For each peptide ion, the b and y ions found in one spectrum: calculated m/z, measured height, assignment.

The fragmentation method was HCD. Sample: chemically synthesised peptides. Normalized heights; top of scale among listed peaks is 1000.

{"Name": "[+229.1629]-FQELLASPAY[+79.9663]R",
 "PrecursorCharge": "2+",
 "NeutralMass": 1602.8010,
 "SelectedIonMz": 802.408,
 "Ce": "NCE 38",
 "ions": {"1429.697": [160, "b(10)"],"1227.577": [40, "y(10)"],"1186.667": [70, "b(9)"],"1099.518": [120, "y(9)"],"1018.577": [440, "b(7)"],"970.476": [370, "y(8)"],"931.545": [590, "b(6)"],"860.508": [670, "b(5)"],"857.392": [380, "y(7)"],"747.424": [970, "b(4)"],"744.308": [550, "y(6)"],"673.271": [480, "y(5)"],"634.340": [1000, "b(3)"],"586.238": [570, "y(4)"],"505.297": [490, "b(2)"],"489.186": [30, "y(3)"],"418.149": [90, "y(2)"],"377.239": [720, "b(1)"],"175.119": [760, "y(1)"]}}

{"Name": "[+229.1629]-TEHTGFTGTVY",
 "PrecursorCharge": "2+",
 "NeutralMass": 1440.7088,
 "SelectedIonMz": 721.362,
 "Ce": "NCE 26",
 "ions": {"1161.574": [81, "b(9)"],"1060.526": [81, "b(8)"],"1003.505": [108, "b(7)"],"902.457": [270, "b(6)"],"755.389": [135, "b(5)"],"698.367": [108, "b(4)"],"630.825": [432, "b(10)++"],"597.319": [189, "b(3)"],"581.291": [1000, "b(9)++"],"540.266": [54, "y(5)"],"530.767": [297, "b(8)++"],"502.256": [189, "b(7)++"],"460.260": [54, "b(2)"],"451.732": [216, "b(6)++"],"378.198": [81, "b(5)++"],"281.150": [108, "y(2)"],"182.081": [54, "y(1)"]}}

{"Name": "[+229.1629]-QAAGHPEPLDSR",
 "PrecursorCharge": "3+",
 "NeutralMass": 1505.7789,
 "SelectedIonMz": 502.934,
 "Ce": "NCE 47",
 "ions": {"813.410": [110, "y(7)"],"716.357": [50, "y(6)"],"694.383": [90, "b(5)"],"587.315": [480, "y(5)"],"557.324": [830, "b(4)"],"509.269": [30, "b(8)++"],"500.303": [520, "b(3)"],"490.262": [80, "y(4)"],"429.266": [390, "b(2)"],"377.178": [80, "y(3)"],"358.229": [360, "b(1)"],"347.695": [60, "b(5)++"],"294.161": [30, "y(5)++"],"262.151": [1000, "y(2)"],"175.119": [230, "y(1)"]}}

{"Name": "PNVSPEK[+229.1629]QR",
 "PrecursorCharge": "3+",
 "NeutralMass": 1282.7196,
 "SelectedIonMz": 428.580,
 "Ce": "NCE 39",
 "ions": {"1072.631": [20, "y(7)"],"973.563": [290, "y(6)"],"886.531": [380, "y(5)"],"789.478": [60, "y(4)"],"660.435": [80, "y(3)"],"593.841": [410, "y(8)++"],"536.819": [350, "y(7)++"],"487.285": [760, "y(6)++"],"443.769": [980, "y(5)++"],"398.203": [10, "b(4)"],"395.243": [110, "y(4)++"],"330.721": [370, "y(3)++"],"311.171": [80, "b(3)"],"303.178": [110, "y(2)"],"212.103": [1000, "b(2)"],"175.119": [740, "y(1)"]}}

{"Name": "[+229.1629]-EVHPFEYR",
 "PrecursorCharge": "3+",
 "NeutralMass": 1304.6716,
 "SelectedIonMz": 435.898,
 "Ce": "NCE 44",
 "ions": {"711.346": [100, "y(5)"],"614.293": [260, "y(4)"],"595.340": [60, "b(3)"],"467.225": [90, "y(3)"],"458.281": [390, "b(2)"],"359.213": [1000, "b(1)"],"338.182": [350, "y(2)"],"175.119": [210, "y(1)"]}}

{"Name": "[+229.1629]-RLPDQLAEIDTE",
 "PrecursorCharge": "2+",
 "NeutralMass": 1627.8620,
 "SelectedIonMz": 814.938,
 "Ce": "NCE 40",
 "ions": {"1380.768": [65, "b(10)"],"1152.657": [286, "b(8)"],"1023.615": [104, "b(7)"],"952.578": [104, "b(6)"],"839.494": [195, "b(5)"],"711.435": [558, "b(4)"],"690.888": [442, "b(10)++"],"633.374": [91, "b(9)++"],"576.832": [1000, "b(8)++"],"512.311": [714, "b(7)++"],"499.355": [143, "b(2)"],"476.793": [571, "b(6)++"],"386.271": [325, "b(1)"],"364.135": [39, "y(3)"],"249.108": [260, "y(2)"],"148.060": [260, "y(1)"]}}

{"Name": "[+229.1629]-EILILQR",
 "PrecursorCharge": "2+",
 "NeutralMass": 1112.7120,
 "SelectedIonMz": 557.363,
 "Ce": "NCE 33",
 "ions": {"939.608": [110, "b(6)"],"811.549": [260, "b(5)"],"755.514": [170, "y(6)"],"698.465": [550, "b(4)"],"642.430": [120, "y(5)"],"585.381": [520, "b(3)"],"529.346": [90, "y(4)"],"472.297": [250, "b(2)"],"416.262": [70, "y(3)"],"359.213": [410, "b(1)"],"303.178": [80, "y(2)"],"175.119": [1000, "y(1)"]}}

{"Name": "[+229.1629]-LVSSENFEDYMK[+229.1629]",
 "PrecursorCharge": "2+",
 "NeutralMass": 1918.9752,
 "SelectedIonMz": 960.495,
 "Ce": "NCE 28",
 "ions": {"1577.735": [160, "y(11)"],"1544.714": [50, "b(11)"],"1478.667": [270, "y(10)"],"1413.674": [90, "b(10)"],"1391.635": [90, "y(9)"],"1304.603": [60, "y(8)"],"1250.610": [610, "b(9)"],"1175.560": [200, "y(7)"],"1135.583": [130, "b(8)"],"1061.517": [90, "y(6)"],"1006.541": [100, "b(7)"],"914.449": [150, "y(5)"],"859.472": [210, "b(6)"],"785.406": [220, "y(4)"],"745.429": [250, "b(5)"],"670.380": [1000, "y(3)"],"616.387": [110, "b(4)"],"529.355": [190, "b(3)"],"507.316": [190, "y(2)"],"442.323": [620, "b(2)"],"376.276": [360, "y(1)"],"343.254": [580, "b(1)"]}}

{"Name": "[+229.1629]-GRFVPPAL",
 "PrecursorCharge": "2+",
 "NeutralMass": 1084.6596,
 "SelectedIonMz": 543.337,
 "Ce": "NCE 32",
 "ions": {"954.572": [60, "b(7)"],"689.430": [340, "b(4)"],"590.361": [70, "b(3)"],"496.313": [20, "y(5)"],"477.790": [640, "b(7)++"],"443.293": [60, "b(2)"],"442.271": [460, "b(6)++"],"397.245": [1000, "y(4)"],"393.745": [570, "b(5)++"],"345.218": [160, "b(4)++"],"300.192": [190, "y(3)"],"203.139": [20, "y(2)"],"132.102": [50, "y(1)"]}}